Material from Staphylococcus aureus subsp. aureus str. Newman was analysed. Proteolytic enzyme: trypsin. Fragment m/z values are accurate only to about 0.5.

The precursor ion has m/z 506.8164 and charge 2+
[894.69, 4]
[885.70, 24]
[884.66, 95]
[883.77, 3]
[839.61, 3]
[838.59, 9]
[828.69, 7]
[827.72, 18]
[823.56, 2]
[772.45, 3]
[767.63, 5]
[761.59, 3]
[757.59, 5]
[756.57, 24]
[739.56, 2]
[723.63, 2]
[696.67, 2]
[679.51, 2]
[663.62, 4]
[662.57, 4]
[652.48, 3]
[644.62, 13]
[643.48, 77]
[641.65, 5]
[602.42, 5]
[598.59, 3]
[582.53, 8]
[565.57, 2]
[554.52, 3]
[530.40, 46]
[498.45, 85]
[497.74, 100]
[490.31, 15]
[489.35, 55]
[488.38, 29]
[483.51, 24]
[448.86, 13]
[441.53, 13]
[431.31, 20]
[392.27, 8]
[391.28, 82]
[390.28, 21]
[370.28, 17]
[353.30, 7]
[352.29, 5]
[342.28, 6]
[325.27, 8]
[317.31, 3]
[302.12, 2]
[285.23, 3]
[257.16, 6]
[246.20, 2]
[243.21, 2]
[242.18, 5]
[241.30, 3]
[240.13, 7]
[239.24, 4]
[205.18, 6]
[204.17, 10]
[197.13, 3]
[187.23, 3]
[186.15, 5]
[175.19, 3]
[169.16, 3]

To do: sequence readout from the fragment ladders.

Precursor at m/z 506.8164 and 2+, hence neutral mass 1011.618 Da.

The y series goes from the C-terminus, and its starting value is water plus a proton (19.018):
y1 175.19: +156.17 = R
y2 246.20: +71.01 = A
y3 317.31: +71.11 = A
y4 431.31: +114.00 = N
y5 530.40: +99.09 = V
y6 643.48: +113.08 = L/I
y7 756.57: +113.09 = L/I
y8 827.72: +71.15 = A
y9 884.66: +56.94 = G
Difference between MH+ and the last y ion: 127.97 = K/Q

b ions read from the N-terminal end; the starting point is a proton (1.007):
b2 186.15: +185.14 = a gap that fits A + N, or G + K/Q (order open)
b3 257.16: +71.01 = A
b4 370.28: +113.12 = L/I
b5 483.51: +113.23 = L/I
b6 582.53: +99.02 = V
b7 696.67: +114.14 = N
b8 767.63: +70.96 = A
b9 838.59: +70.96 = A
From the end of the b ladder to the whole peptide (MH+, less water): 156.02 = R

The matching peptide is KGAILVNAAR; 1011.619 Da is its calculated mass. Telling L from I or K from Q takes more than these masses.

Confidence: 99%
Assigned peaks: b2-NH3 (169.16), y1 (175.19), b2 (186.15), b3-H2O (239.24), b3-NH3 (240.13), y2 (246.20), b3 (257.16), y3 (317.31), a4 (342.28), b4-H2O (352.29), b4-NH3 (353.30), b4 (370.28), y4 (431.31), b5 (483.51), p-H2O 2+ (497.74), y5 (530.40), a6 (554.52), b6 (582.53), y6 (643.48), y6 13C (644.62), b7-NH3 (679.51), b7 (696.67), y7 (756.57), y7 13C (757.59), b8 (767.63), y8 (827.72), y8 13C (828.69), b9 (838.59), b9 13C (839.61), y9 (884.66), y9 13C (885.70)